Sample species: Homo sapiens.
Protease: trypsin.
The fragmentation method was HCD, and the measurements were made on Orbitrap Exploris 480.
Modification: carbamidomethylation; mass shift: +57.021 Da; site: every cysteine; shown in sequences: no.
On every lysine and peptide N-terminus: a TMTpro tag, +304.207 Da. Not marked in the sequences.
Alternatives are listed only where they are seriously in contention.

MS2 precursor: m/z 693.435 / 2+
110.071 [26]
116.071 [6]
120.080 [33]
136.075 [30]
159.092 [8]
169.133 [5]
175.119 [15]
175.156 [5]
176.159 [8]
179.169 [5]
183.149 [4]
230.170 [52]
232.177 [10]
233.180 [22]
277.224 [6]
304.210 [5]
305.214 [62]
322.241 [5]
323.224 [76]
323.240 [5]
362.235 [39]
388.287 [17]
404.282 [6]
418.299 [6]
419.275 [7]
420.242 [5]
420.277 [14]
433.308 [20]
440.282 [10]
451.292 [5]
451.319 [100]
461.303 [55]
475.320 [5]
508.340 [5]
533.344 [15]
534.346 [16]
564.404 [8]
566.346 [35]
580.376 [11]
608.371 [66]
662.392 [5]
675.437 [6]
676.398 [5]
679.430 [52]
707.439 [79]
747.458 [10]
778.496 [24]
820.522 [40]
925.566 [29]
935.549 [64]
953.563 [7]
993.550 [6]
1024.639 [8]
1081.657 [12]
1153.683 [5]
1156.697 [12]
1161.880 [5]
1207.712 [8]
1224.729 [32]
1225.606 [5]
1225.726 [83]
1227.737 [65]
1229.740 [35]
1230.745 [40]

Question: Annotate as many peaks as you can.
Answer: 451.319 y(1) | 566.346 y(2) | 679.430 y(3) | 778.496 y(4) | 925.566 y(5) | 1024.639 y(6) | 362.235 b(1) | 461.303 b(2) | 608.371 b(3) | 707.439 b(4) | 820.522 b(5) | 935.549 b(6) | 433.308 a(2) | 580.376 a(3) | 120.080 imm(F) | 305.214 whole tag

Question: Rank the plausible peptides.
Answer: GVFVLN[Deamidated]K
Match confidence: very strong

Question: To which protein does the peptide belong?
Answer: Complement C3 (C3, P01024), residues 601 to 607; it is shared, with other genes numbering 1.

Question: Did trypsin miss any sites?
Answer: Missed sites: 0.

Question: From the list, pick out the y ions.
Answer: y1, y2, y3, y4, y5 and y6.

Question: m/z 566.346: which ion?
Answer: Peak m/z 566.346 -> y(2): the last 2 residues (NK), charge 1+.